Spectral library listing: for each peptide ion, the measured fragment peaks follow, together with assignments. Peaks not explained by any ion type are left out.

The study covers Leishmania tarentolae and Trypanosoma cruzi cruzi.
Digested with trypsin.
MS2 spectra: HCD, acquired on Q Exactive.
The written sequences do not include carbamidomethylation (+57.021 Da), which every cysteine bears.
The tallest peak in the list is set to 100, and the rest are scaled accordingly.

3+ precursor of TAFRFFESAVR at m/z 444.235
102.06 / 9 [Imm-E]
112.09 / 5 [Imm-R-NH3]
120.08 / 43 [Imm-F]
145.10 / 100 [a2+]
155.08 / 2 [b2-H2O+]
158.09 / 6 [y1-NH3+]
173.09 / 22 [b2+]
175.12 / 34 [y1+]
257.16 / 7 [y2-NH3+]
258.15 / 2 [int. SAV]
274.19 / 4 [y2+]
304.18 / 4 [int. FR]
345.22 / 8 [y3+]
432.26 / 31 [y4+]
476.26 / 3 [b4+]
506.27 / 3 [y8++]
561.30 / 14 [y5+]
579.81 / 27 [y9++]
606.32 / 3 [y10-H2O++]
615.32 / 12 [y10++]
623.33 / 3 [b5+]
708.37 / 7 [y6+]
770.39 / 3 [b6+]
855.43 / 11 [y7+]
Match probability: 99%

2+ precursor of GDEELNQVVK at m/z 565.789
84.04 / 61 [Imm-E-H2O]
84.08 / 34 [Imm-K-NH3]
86.10 / 75 [Imm-L/I]
88.04 / 7 [Imm-D]
101.07 / 25 [Imm-Q]
102.06 / 100 [Imm-E]
129.10 / 38 [y1-H2O+]
130.09 / 40 [y1-NH3+]
145.06 / 31 [a2+]
147.11 / 65 [y1+]
173.06 / 65 [b2+]
246.18 / 30 [y2+]
284.09 / 6 [b3-H2O+]
302.10 / 18 [b3+]
342.18 / 11 [int. NQV]
345.25 / 15 [y3+]
356.20 / 9 [int. LNQ]
455.26 / 9 [int. LNQV]
473.31 / 10 [y4+]
587.35 / 43 [y5+]
683.40 / 6 [y6-NH3+]
700.44 / 47 [y6+]
829.48 / 34 [y7+]
Match probability: 99%

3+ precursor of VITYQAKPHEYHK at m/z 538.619
129.10 / 30 [y1-H2O+]
130.09 / 5 [y1-NH3+]
136.08 / 14 [Imm-Y]
147.11 / 9 [y1+]
185.17 / 100 [a2+]
187.14 / 4 [int. IT-CO]
200.10 / 6 [int. QA]
200.14 / 5 [int. AK]
213.16 / 25 [b2+]
215.14 / 4 [int. IT]
235.12 / 3 [int. PH]
237.12 / 37 [int. TY-CO]
265.12 / 9 [int. TY]
266.16 / 7 [y2-H2O+]
284.17 / 10 [y2+]
292.13 / 8 [int. YQ]
301.13 / 4 [int. YH]
314.21 / 4 [b3+]
328.20 / 4 [int. QAK]
363.17 / 3 [int. YQA]
364.16 / 3 [int. PHE]
393.18 / 12 [int. TYQ]
447.24 / 5 [y3+]
464.21 / 7 [int. TYQA]
576.28 / 3 [y4+]
664.28 / 2 [int. PHEYH]
701.35 / 2 [y11++]
713.34 / 4 [y5+]
792.39 / 9 [y6-H2O+]
810.39 / 33 [y6+]
938.48 / 7 [y7+]
991.52 / 2 [y8-H2O+]
1009.52 / 8 [y8+]
1120.55 / 3 [y9-NH3+]
Match probability: 99%

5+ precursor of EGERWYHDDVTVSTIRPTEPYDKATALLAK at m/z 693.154
244.13 / 34 [int. DK]
331.23 / 19 [y3+]
357.21 / 16 [int. ATAL]
376.15 / 33 [int. PYD]
399.27 / 8 [y8-H2O++]
408.27 / 16 [y8++]
444.32 / 16 [y4+]
472.22 / 12 [b4+]
479.71 / 17 [b7++]
515.35 / 25 [y5+]
537.22 / 22 [b8++]
594.74 / 49 [b9++]
595.84 / 29 [y11++]
616.40 / 73 [y6+]
644.27 / 28 [b10++]
685.79 / 25 [b11-H2O++]
687.44 / 100 [y7+]
694.80 / 18 [b11++]
758.03 / 22 [b19+++]
803.35 / 16 [b6-H2O+]
815.53 / 19 [y8+]
821.36 / 32 [b6+]
930.56 / 32 [y9+]
Match probability: 99%

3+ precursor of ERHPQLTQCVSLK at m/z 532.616
110.07 / 66 [Imm-H]
129.10 / 100 [y1-H2O+]
130.09 / 18 [y1-NH3+]
147.11 / 33 [y1+]
268.14 / 7 [b2-H2O+]
269.12 / 5 [b2-NH3+]
286.15 / 16 [b2+]
347.23 / 9 [y3+]
405.20 / 5 [b3-H2O+]
406.18 / 4 [b3-NH3+]
423.21 / 30 [b3+]
606.34 / 6 [y5+]
835.44 / 14 [y7+]
948.52 / 11 [y8+]
Match probability: 99%

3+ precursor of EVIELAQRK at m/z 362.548
84.04 / 13 [Imm-E-H2O]
84.08 / 11 [Imm-K-NH3]
86.10 / 100 [Imm-L/I]
101.07 / 2 [Imm-Q]
101.11 / 1 [Imm-K]
102.06 / 7 [a1+]
112.09 / 2 [Imm-R-NH3]
129.10 / 7 [y1-H2O+]
130.09 / 3 [y1-NH3+]
147.11 / 7 [y1+]
201.12 / 11 [a2+]
211.11 / 5 [b2-H2O+]
215.14 / 25 [int. IE-CO]
225.12 / 1 [int. IE-H2O]
229.12 / 1 [b2+]
243.13 / 18 [int. IE]
303.21 / 2 [y2+]
308.20 / 3 [y5++]
372.72 / 3 [y6++]
414.25 / 3 [y3-NH3+]
429.27 / 4 [y7++]
431.27 / 6 [y3+]
485.29 / 2 [y4-NH3+]
502.31 / 17 [y4+]
615.39 / 18 [y5+]
726.43 / 2 [y6-H2O+]
744.44 / 8 [y6+]
Match probability: 99%